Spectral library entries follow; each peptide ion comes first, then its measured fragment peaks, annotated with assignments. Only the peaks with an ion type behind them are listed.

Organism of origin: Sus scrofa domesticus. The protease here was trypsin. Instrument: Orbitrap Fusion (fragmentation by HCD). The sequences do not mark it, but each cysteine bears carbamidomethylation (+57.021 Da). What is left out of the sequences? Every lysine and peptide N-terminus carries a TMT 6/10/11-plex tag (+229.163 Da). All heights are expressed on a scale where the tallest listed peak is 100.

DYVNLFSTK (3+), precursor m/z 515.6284
120.081 69 imm(F)
136.076 3 imm(Y)
207.113 2 internal FS-28
230.170 22 intact tag
235.108 1 internal FS
345.197 21 b1
376.276 32 y1
459.313 3 y2-18
477.323 27 y2
480.266 13 a2
508.261 57 b2
546.345 4 y3-18
564.355 60 y3
579.334 10 a3
607.329 41 b3
693.377 13 a4
711.423 16 y4
721.371 100 b4
806.461 9 a5
817.432 1 b5-17
824.507 1 y5
834.455 16 b5
Confidence: confident, 99%